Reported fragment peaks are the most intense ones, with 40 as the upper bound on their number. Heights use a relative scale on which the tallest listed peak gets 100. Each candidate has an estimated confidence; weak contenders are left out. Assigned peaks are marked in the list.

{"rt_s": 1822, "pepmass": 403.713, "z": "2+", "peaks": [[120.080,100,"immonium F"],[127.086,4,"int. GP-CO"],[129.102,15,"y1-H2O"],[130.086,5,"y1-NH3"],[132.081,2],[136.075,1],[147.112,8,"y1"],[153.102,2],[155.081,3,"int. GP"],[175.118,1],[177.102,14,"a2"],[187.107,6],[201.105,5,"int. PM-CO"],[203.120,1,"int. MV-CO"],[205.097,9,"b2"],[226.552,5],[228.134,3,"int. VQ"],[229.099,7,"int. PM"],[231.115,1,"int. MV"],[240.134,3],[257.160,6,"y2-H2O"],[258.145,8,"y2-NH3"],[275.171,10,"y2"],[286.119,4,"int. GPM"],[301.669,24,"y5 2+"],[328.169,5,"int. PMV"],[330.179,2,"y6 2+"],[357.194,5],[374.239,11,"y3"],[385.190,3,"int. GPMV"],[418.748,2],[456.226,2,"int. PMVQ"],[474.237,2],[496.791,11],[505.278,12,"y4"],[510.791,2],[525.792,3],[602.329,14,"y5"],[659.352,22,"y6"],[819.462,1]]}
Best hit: FGPMVQK [confident]
Molecular formula: C37H59N9O9S | Explained intensity: 87% | Cleavages seen: 6 of 6 | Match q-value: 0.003 | Species: Fervidobacterium pennivorans | Measured neutral mass: 805.411 Da | Order not shown by the fragments: none

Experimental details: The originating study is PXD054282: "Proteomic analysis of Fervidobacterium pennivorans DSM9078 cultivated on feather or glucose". The biological source of the sample is Fervidobacterium pennivorans DSM 9078. Experimental condition: strain: DSM 9078; genome: CP003260. Proteins were subjected to digestion with trypsin. Note that the instrument was Orbitrap Exploris 480.